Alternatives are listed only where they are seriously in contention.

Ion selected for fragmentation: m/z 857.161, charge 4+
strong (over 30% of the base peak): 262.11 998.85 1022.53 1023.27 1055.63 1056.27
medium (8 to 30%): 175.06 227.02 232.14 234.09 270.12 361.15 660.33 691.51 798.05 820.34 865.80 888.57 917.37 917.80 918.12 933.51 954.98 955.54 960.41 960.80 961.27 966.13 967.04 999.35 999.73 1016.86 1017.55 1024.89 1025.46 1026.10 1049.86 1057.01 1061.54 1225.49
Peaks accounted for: 1023.27 -> b18++ | 1022.53 -> y27+++ | 262.11 -> b2 | 1055.63 -> y28+++ | 998.85 -> y26+++ | 270.12 -> y2-H2O | 361.15 -> b3 | 933.51 -> y8 | 820.34 -> y7 | 888.57 -> y23+++ | 234.09 -> a2 | 798.05 -> y14++ | 917.80 -> y24+++ | 960.80 -> y25+++ | 660.33 -> y6 | 1061.54 -> y9 | 1225.49 -> y21++ | 175.06 -> y1
ID: TC[Carbamidomethyl]VADESAE[Methyl]NC[Carbamidomethyl]DKSLHTLFGDKLC[Carbamidomethyl]TVATLR - 30%; or TC[Carbamidomethyl]VADE[Methyl]SAENC[Carbamidomethyl]DKSLHTLFGDKLC[Carbamidomethyl]TVATLR - 30%; or TC[Carbamidomethyl]VAD[Methyl]ESAENC[Carbamidomethyl]DKSLHTLFGDKLC[Carbamidomethyl]TVATLR - 10%; or TC[Carbamidomethyl]VADESAENC[Carbamidomethyl]D[Methyl]KSLHTLFGDKLC[Carbamidomethyl]TVATLR - 10%
Too few site-determining ions to place the modification firmly.
Source protein: Albumin (ALB, P02768)
Position in protein: 76-105
Organism: Homo sapiens
Observed mass: 3424.615 Da

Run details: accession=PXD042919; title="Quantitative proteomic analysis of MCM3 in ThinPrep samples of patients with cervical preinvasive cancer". Species: Homo sapiens. The sample: material: cervical cytology cells (ThinPrep liquid-based sample); method: Orbitrap Fusion Lumos, DDA. The proteins had been digested by trypsin. Fragment m/z values are accurate only to about 0.5.